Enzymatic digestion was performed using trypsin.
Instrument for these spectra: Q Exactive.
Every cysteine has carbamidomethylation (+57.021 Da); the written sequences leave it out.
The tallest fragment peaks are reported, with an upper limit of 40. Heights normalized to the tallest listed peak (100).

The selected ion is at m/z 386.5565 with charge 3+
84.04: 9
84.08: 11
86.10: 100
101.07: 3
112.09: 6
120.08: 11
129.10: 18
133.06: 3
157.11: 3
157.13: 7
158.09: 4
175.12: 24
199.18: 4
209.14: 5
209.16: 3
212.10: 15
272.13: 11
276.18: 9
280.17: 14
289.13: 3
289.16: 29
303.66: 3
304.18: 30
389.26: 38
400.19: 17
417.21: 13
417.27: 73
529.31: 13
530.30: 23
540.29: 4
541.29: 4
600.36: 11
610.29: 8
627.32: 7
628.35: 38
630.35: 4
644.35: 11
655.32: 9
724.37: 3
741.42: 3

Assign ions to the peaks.
immonium L/I = 86.10, b3 = 417.27, a3 = 389.26, b5 = 628.35, b2 = 304.18, y2 = 289.16, y1 = 175.12, y4 = 530.30, y3-NH3 = 400.19, internal PN = 212.10, y2-NH3 = 272.13, a5 = 600.36, immonium F = 120.08, y5 = 644.35, immonium Q-NH3 = 84.04, a2 = 276.18, y5-NH3 = 627.32, immonium R-NH3 = 112.09, b3^2 = 209.14, y1-NH3 = 158.09, y1-H2O = 157.11, immonium Q = 101.07, y6-NH3 = 724.37

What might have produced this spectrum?
RFLPNLQNR
Certainty: 99%

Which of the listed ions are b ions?
b2, b3 and b5.

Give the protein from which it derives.
Large ribosomal subunit protein bL28 (rpmB, A0AA88Z558, Burkholderia cepacia), residues 28 to 36; the same sequence is also encoded elsewhere (other genes: 1).

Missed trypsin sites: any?
missed=1; after R1.